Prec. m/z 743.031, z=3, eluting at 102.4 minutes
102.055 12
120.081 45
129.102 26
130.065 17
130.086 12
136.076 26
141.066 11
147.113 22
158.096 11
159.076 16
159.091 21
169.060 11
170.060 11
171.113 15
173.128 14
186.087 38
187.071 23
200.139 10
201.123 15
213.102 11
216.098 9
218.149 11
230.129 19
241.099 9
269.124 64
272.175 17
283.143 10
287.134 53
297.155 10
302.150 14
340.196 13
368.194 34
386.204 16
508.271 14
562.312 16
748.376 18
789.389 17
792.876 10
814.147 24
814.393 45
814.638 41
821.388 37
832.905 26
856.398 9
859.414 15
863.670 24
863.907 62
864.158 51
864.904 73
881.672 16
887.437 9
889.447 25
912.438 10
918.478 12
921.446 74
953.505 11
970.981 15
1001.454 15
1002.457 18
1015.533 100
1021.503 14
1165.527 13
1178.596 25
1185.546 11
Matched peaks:
- y1 +K, 147.113
- y4 +RMQ, 562.312
- y6 +AD, 748.376
- y8 +GI, 918.478
- y9 +P, 1015.533
- y9²⁺, 508.271
- y10 +Y, 1178.596
- y14²⁺, 792.876
- y15²⁺ +G, 821.388
- y16²⁺ +S, 864.904
- y17²⁺ +L, 921.446
- y18²⁺ +V, 970.981
- y19²⁺ +T, 1021.503
- b2 +AN, 186.087
- b3 +T, 287.134
- b4 +V, 386.204
- y1-H2O, 129.102
- y1-NH3, 130.086
- y15-CH4SO²⁺, 789.389
- y16-CH4SO²⁺, 832.905
- y16-NH3²⁺, 856.398
- y17-CH4SO²⁺, 889.447
- y17-H2O²⁺, 912.438
- b2-NH3, 169.060
- b3-H2O, 269.124
- b4-H2O, 368.194
- internal GT-H2O, 141.066
- internal GT, 159.076
- internal GI, 171.113
- internal TV-CO, 173.128
- internal AD, 187.071
- internal TV, 201.123
- internal NT, 216.098
- immonium Y, 136.076
Top candidate: ANTVLSGGTTM(+15.99)YPGIADRMQK (confidence 0.99)
Modifications: oxidation on M11
Calculated mass: 2226.0773 Da
Cleavages seen: 12 of 20
Measured neutral mass: 2226.071 Da
Cleavage: one end was not made by the enzyme
Residues the ladder does not order: A1-N2, G8-M11, G14-I15, A16-D17, R18-Q20

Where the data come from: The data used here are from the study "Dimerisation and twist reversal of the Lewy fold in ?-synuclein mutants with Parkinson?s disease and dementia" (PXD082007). The specimen is from Homo sapiens. The sample: material: brain; extract: sarkosyl-insoluble fraction; method: label-free LC-MS/MS, Q Exactive Plus. Enzyme used for proteolysis: trypsin. Peptide fragmentation: HCD.